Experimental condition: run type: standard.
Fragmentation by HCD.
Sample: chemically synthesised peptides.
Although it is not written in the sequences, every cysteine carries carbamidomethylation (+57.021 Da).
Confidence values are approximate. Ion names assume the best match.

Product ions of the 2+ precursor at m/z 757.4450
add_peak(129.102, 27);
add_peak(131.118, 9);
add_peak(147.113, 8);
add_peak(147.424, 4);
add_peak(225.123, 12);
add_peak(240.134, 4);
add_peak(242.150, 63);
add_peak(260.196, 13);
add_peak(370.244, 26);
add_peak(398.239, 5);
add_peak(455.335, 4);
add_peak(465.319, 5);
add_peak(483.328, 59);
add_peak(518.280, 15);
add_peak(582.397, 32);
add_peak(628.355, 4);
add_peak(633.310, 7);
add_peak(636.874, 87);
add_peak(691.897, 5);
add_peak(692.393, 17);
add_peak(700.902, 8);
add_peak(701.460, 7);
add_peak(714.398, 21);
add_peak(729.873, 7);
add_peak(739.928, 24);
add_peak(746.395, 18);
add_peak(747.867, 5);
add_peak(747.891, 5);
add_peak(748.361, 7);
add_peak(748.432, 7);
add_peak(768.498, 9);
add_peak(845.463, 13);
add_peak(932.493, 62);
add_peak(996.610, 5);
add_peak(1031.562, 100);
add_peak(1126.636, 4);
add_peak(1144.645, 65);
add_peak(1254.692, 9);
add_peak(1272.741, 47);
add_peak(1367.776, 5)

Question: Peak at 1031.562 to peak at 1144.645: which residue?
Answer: A residue mass of 113.084, that of leucine or isoleucine (L/I), matches the observed gap of 113.083.

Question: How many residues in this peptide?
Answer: Its length is 13 residues.

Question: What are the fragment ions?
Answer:
147.113	y_1
260.196	y_2
518.280	y_4
633.310	y_5
746.395	y_6
845.463	y_7
932.493	y_8
1031.562	y_9
1144.645	y_10
1272.741	y_11
636.874	y_11²⁺
700.902	y_12²⁺
242.150	b_2
370.244	b_3
483.328	b_4
582.397	b_5
768.498	b_7
996.610	b_9
1254.692	b_11
1367.776	b_12
129.102	y_1-H2O
1126.636	y_10-H2O
628.355	y_11-NH3²⁺
691.897	y_12-H2O²⁺
692.393	y_12-NH3²⁺
225.123	b_2-NH3
465.319	b_4-H2O
455.335	a_4

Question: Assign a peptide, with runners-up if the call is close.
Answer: LQKIVSVIDEEIK (confident)

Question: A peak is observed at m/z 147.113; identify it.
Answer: The ion at m/z 147.113 is y_1, corresponding to the last residue (K), charge 1+.

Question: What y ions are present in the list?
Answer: y1, y2, y4, y5, y6, y7, y8, y9, y10, y11 and y12.

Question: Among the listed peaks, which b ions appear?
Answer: b2, b3, b4, b5, b7, b9, b11 and b12.